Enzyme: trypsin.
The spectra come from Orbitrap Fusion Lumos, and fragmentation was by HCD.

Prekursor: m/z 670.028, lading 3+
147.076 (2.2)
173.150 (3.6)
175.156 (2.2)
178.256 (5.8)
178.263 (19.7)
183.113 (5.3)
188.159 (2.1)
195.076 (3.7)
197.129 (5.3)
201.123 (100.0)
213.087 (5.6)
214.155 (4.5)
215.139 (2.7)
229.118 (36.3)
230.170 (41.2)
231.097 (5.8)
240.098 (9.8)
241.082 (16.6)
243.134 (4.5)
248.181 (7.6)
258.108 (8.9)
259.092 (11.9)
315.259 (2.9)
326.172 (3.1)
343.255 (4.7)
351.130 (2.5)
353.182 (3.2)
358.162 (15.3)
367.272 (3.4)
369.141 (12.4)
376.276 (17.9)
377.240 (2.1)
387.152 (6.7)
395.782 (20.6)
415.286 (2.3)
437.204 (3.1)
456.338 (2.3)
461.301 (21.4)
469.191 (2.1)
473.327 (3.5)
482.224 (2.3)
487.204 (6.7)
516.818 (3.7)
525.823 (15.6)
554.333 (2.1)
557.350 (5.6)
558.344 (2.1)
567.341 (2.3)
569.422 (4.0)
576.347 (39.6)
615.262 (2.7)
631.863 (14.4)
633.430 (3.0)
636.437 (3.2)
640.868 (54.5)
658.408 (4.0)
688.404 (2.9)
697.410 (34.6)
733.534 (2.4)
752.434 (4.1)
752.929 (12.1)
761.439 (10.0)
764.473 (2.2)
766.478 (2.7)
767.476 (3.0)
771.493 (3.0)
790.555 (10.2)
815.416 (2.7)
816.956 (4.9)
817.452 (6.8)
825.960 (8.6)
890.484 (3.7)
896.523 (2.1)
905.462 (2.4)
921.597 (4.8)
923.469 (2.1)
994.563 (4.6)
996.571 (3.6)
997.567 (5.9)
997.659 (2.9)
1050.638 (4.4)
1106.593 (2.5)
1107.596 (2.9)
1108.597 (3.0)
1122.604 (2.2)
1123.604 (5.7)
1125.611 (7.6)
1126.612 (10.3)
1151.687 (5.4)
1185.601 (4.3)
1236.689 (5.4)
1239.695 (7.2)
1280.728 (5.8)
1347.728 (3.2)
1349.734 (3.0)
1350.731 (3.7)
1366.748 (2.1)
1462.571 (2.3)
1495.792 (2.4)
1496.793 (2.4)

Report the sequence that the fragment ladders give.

Precursor at m/z 670.028 and 3+, hence neutral mass 2007.062 Da.

The y ladder begins at 19.018 (water plus a proton) and is read from the C-terminus:
y1 376.276: +357.258 = K(+229.16)
y2 733.534: +357.258 = K(+229.16)
y3 790.555: +57.021 = G
y4 921.597: +131.042 = M
y5 1050.638: +129.041 = E
y6 1151.687: +101.049 = T
y7 1280.728: +129.041 = E
MH+ - last y ion: 727.34 = a gap that this step does not resolve

Reading the b ions from the N-terminus, with a proton (1.007) as the start:
b2 229.118: +228.111 = a gap that fits D + L/I, or E + V, or M + P (order open)
b3 358.162: +129.044 = E
b4 487.204: +129.042 = E
b5 615.262: +128.058 = Q

The complement of y 1280.728 lies 113.09 from b 615.262: L/I

Sequence with mass gaps: {228.111}EEQLETEMGK[TMT6plex]K[TMT6plex]. L is written for L/I.

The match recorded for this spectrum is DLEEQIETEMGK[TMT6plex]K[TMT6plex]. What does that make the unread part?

228.111 Da is DL, whose residues add up to 228.111.
Calculated mass 2007.060 Da; observed 2007.062 Da.

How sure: almost certain
Labelled peaks: 201.12 [a2] | 213.09 [int(ET-H2O)] | 215.14 [int(LE-CO)] | 229.12 [b2] | 230.17 [intact tag] | 231.10 [int(ET)] | 240.10 [int(EQ-H2O)] | 241.08 [int(EE-H2O)] | 243.13 [int(LE)] | 258.11 [int(EQ)] | 259.09 [int(EE)] | 358.16 [b3] | 367.27 [y2²⁺] | 369.14 [int(EEQ-H2O)] | 376.28 [y1] | 387.15 [int(EEQ)] | 395.78 [y3²⁺] | 415.29 [int(GK[TMT6plex])] | 461.30 [y4²⁺] | 469.19 [b4-H2O] | 487.20 [b4] | 516.82 [y5-H2O²⁺] | 525.82 [y5²⁺] | 567.34 [y6-H2O²⁺] | 576.35 [y6²⁺] | 615.26 [b5] | 631.86 [y7-H2O²⁺] | 640.87 [y7²⁺] | 688.40 [y8-H2O²⁺] | 697.41 [y8²⁺] | 733.53 [y2] | 752.43 [y9-H2O²⁺] | 752.93 [y9-NH3²⁺] | 761.44 [y9²⁺] | 790.56 [y3] | 816.96 [y10-H2O²⁺] | 817.45 [y10-NH3²⁺] | 825.96 [y10²⁺] | 890.48 [y11²⁺] | 921.60 [y4] | 1050.64 [y5] | 1151.69 [y6] | 1280.73 [y7]